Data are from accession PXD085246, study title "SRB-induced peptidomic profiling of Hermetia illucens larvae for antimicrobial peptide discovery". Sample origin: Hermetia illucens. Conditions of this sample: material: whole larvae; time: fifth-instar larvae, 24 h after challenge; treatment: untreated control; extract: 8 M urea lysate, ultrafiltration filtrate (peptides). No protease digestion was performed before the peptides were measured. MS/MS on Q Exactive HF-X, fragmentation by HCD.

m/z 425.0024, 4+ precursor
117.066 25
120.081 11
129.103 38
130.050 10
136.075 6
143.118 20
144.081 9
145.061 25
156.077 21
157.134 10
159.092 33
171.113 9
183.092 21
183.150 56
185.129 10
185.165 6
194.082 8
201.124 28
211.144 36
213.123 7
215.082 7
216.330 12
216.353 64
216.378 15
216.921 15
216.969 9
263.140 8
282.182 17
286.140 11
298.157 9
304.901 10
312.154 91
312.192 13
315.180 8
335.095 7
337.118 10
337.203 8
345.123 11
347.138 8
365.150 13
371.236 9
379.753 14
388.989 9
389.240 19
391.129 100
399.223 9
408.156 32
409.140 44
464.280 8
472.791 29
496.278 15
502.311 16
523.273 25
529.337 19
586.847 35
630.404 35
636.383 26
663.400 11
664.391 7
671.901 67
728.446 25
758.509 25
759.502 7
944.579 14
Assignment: GSPLAVDLWKKKRAQ (99%)
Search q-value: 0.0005
Ions assigned: {"671.901": "y11++", "586.847": "y9++", "630.404": "y5", "159.092": "immonium W", "472.791": "y7++", "636.383": "y10++", "145.061": "b2", "758.509": "y6", "728.446": "y12++", "117.066": "a2", "529.337": "y8++", "282.182": "internal PLA", "502.311": "y4", "496.278": "internal PLAVD", "379.753": "y6++", "944.579": "y7", "286.140": "internal AVD", "130.050": "y1-NH3", "399.223": "internal LAVD", "371.236": "y6-NH3++", "388.989": "y13++++", "464.280": "y7-NH3++"}